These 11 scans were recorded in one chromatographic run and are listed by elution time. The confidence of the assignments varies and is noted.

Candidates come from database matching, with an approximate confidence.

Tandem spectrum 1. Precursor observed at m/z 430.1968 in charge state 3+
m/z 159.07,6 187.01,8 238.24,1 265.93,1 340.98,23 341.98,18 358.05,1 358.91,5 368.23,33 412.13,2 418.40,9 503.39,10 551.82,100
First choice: DAPSNDDANKNK, tentative, 60%; or anything else, tentative, 40%
Assignments:
- y(10)(2+), 551.82
- y(10)(3+), 368.23
- b(2), 187.01
- a(2), 159.07
- y(4) or y(9)(2+), 503.39

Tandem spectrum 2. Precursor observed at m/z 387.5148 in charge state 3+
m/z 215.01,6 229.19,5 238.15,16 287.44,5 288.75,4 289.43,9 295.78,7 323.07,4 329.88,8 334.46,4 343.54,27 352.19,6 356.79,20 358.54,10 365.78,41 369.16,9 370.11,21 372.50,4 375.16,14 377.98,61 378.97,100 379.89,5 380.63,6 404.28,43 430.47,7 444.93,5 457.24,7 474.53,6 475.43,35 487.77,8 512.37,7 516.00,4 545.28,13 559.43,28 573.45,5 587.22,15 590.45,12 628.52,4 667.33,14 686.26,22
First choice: GSDAAAAAAADGGR, fairly confident, 90%
Mods: none
Elemental formula: C44H73N17O20
Share of listed intensity explained: 36%
Assignments:
- y(3), 289.43
- y(4), 404.28
- y(5), 475.43
- y(5)(2+), 238.15
- b(9), 686.26
- b(10)(2+), 378.97

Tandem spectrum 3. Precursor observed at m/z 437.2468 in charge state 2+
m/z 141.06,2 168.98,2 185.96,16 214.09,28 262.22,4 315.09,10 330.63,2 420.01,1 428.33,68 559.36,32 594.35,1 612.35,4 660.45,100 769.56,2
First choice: NVTPSISR, fairly confident, 90%
Mods: none
Elemental formula: C36H64N12O13
Share of listed intensity explained: 98%
Species: Trichonephila clavipes
Assignments:
- y(2), 262.22
- y(5), 559.36
- y(6), 660.45
- y(6)(2+), 330.63
- b(2), 214.09
- b(3), 315.09
- b(6), 612.35
- b(6)-18, 594.35
- a(2), 185.96
- prec-18(2+), 428.33

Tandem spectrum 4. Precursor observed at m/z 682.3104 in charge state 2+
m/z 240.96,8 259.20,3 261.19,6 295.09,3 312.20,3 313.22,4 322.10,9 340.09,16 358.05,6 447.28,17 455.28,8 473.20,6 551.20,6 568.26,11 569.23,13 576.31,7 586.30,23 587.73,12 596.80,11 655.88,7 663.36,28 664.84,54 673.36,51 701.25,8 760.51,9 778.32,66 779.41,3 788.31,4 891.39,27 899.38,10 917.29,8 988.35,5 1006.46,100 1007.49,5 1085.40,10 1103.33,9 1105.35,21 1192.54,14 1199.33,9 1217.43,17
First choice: GNSVDIDSEWNK, confident, 99%
Mods: none
Elemental formula: C57H86N16O23
Share of listed intensity explained: 85%
Species: Trichonephila clavipes
Assignments:
- y(2), 261.19
- y(3), 447.28
- y(4), 576.31
- y(5), 663.36
- y(6), 778.32
- y(7), 891.39
- y(8), 1006.46
- y(9), 1105.35
- y(10), 1192.54
- y(10)(2+), 596.80
- b(3), 259.20
- b(4), 358.05
- b(5), 473.20
- b(6), 586.30
- b(7), 701.25
- b(8), 788.31
- b(9), 917.29
- b(10), 1103.33
- b(11), 1217.43
- y(8)-18, 988.35
- y(10)-18(2+), 587.73
- b(3)-18, 240.96
- b(4)-18, 340.09
- b(5)-18, 455.28
- b(6)-18, 568.26
- b(6)-17, 569.23
- b(9)-18, 899.38
- b(10)-18, 1085.40
- b(11)-18, 1199.33
- prec-18(2+), 673.36
- y(6)+i, 779.41
- y(8)+i, 1007.49

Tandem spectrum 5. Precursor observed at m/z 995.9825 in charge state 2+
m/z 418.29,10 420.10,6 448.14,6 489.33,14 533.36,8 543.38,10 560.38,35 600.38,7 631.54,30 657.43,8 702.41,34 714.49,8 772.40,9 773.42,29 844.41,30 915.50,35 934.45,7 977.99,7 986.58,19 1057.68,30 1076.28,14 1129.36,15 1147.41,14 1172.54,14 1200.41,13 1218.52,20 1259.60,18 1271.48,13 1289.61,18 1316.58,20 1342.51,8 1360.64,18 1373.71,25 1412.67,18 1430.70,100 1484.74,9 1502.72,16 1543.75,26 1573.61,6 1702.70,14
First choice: GGLYGGLGGGSDAAVAAAAADGGR, tentative, 60%; or anything else, tentative, 40%
Assignments:
- y(15), 1259.60
- y(16), 1316.58
- y(17), 1373.71
- y(19), 1543.75
- b(5), 448.14
- b(21), 1702.70
- b(7)-18, 600.38
- b(8)-18, 657.43
- b(9)-18, 714.49
- a(5), 420.10
- y(19)(2+) or b(10)-17, 772.40

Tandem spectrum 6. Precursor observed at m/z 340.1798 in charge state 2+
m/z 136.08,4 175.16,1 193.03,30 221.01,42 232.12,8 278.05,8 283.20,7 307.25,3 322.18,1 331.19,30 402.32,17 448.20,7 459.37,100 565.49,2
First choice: GYGGLGR, tentative, 50%; or GYGGIGR, tentative, 50%
Assignments, assuming the first:
- y(1), 175.16
- y(2), 232.12
- y(4), 402.32
- y(5), 459.37
- b(2), 221.01
- b(3), 278.05
- b(5), 448.20
- a(2), 193.03
- a(4), 307.25
- prec-18(2+), 331.19
- imm Y, 136.08

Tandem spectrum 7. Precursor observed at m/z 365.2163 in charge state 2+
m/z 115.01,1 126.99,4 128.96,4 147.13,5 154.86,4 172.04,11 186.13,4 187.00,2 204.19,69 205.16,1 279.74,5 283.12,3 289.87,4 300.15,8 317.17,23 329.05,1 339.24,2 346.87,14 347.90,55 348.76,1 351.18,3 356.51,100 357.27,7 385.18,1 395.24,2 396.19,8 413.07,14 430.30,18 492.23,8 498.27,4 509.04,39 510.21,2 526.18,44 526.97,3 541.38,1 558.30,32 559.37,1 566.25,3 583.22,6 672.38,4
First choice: GNQLLGK, confident, 99%
Mods: none
Elemental formula: C31H56N10O10
Share of listed intensity explained: 68%
Species: Trichonephila clavipes
Assignments:
- y(1), 147.13
- y(2), 204.19
- y(3), 317.17
- y(4), 430.30
- y(5), 558.30
- y(5)(2+), 279.74
- y(6), 672.38
- b(2), 172.04
- b(4), 413.07
- b(5), 526.18
- b(6), 583.22
- y(2)-18, 186.13
- b(3)-17, 283.12
- b(4)-17, 396.19
- b(6)-17, 566.25
- a(5), 498.27
- prec-18(2+), 356.51
- y(5)+i, 559.37

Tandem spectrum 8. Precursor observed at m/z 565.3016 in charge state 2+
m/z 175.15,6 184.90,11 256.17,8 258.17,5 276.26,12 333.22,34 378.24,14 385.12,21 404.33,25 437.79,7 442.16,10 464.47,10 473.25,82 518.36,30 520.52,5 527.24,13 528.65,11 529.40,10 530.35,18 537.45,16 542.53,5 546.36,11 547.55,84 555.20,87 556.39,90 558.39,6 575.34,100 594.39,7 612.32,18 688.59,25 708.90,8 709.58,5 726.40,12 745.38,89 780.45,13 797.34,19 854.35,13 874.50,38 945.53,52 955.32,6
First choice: AIAEGLGNAGTR, confident, 99%
Mods: none
Elemental formula: C46H80N16O17
Share of listed intensity explained: 83%
Species: Trichonephila clavipes
Assignments:
- y(1), 175.15
- y(2), 276.26
- y(3), 333.22
- y(4), 404.33
- y(5), 518.36
- y(6), 575.34
- y(7), 688.59
- y(8), 745.38
- y(9), 874.50
- y(9)(2+), 437.79
- y(10), 945.53
- y(10)(2+), 473.25
- b(3), 256.17
- b(4), 385.12
- b(5), 442.16
- b(6), 555.20
- b(7), 612.32
- b(8), 726.40
- b(9), 797.34
- b(10), 854.35
- b(11), 955.32
- y(2)-18, 258.17
- y(6)-17, 558.39
- y(10)-18(2+), 464.47
- b(6)-18, 537.45
- b(7)-18, 594.39
- b(8)-17, 709.58
- b(9)-17, 780.45
- a(6), 527.24
- prec-18(2+), 556.39

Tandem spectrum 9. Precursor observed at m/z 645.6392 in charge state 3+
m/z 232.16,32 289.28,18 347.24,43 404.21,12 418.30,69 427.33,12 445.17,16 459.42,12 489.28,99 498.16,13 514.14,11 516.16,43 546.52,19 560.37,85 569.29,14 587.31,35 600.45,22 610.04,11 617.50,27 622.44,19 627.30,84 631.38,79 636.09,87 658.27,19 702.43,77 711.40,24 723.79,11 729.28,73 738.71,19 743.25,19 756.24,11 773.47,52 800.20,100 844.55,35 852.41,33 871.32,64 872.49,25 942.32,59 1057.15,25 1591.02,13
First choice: GGYGGLGGGSDAAAAAAAAAEGGR, fairly confident, 90%
Mods: none
Elemental formula: C78H123N27O31
Share of listed intensity explained: 43%
Assignments:
- y(2), 232.16
- y(3), 289.28
- y(4), 418.30
- y(5), 489.28
- y(6), 560.37
- y(7), 631.38
- y(8), 702.43
- y(9), 773.47
- y(10), 844.55
- b(14)(2+), 546.52
- b(16)(2+), 617.50
- b(19)(2+), 723.79
- b(22)(2+), 852.41
- b(9)-18, 658.27

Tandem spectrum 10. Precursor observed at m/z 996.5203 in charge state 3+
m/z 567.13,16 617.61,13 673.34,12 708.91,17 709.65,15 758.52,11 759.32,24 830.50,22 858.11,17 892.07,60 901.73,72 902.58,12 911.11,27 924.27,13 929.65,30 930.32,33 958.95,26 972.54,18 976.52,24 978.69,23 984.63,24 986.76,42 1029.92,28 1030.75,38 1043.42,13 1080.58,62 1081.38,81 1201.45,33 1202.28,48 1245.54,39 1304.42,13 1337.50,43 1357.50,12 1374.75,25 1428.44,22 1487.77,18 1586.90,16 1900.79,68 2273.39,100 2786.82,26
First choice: ISGGPSSEITSAVSQAVANVRPGSSPAVYAK, confident, 99%
Mods: none
Elemental formula: C128H211N37O45
Share of listed intensity explained: 58%
Species: Trichonephila clavipes
Assignments:
- y(10), 976.52
- y(11)(2+), 567.13
- y(13)(2+), 673.34
- y(14)(2+), 708.91
- y(15)(2+), 758.52
- y(16), 1586.90
- y(17)(2+), 858.11
- y(18)(2+), 901.73
- y(20)(2+), 986.76
- y(21)(2+), 1029.92
- y(22)(2+), 1080.58
- y(23), 2273.39
- y(24)(2+), 1201.45
- y(25)(2+), 1245.54
- y(25)(3+), 830.50
- y(27)(2+), 1337.50
- y(27)(3+), 892.07
- y(28)(3+), 911.11
- y(30)(3+), 958.95
- b(10), 929.65
- b(28)(2+), 1304.42

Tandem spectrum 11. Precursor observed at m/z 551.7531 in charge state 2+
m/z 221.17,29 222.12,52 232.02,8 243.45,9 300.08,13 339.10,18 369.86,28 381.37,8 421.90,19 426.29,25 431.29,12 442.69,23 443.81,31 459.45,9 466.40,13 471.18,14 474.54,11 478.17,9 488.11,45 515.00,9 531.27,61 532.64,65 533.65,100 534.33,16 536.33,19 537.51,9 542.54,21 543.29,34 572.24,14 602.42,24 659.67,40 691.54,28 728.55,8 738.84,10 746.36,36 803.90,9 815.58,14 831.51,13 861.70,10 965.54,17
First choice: GAGGGGSGAGGAGGGR, confident, 99%
Mods: none
Elemental formula: C40H67N19O18
Share of listed intensity explained: 31%
Species: Trichonephila clavipes
Assignments:
- y(2), 232.02
- y(7), 531.27
- y(8), 602.42
- y(9), 659.67
- y(10), 746.36
- y(13)(2+), 459.45
- y(14)(2+), 488.11
- b(5), 300.08
- b(9), 572.24
- b(6)-18, 339.10
- b(7)-18, 426.29

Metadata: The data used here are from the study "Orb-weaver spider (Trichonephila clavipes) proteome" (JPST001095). Organism of origin: Trichonephila clavipes. Proteomic characterisation of dragline silk from the orb-weaver spider Trichonephila clavipes. Three silk samples were each injected twice; there are no experimental groups. Sample details: material: dragline silk. Proteins were cut into peptides with trypsin. Which instrument? LTQ Orbitrap. Fragment masses are of low resolution, good to about 0.5 m/z.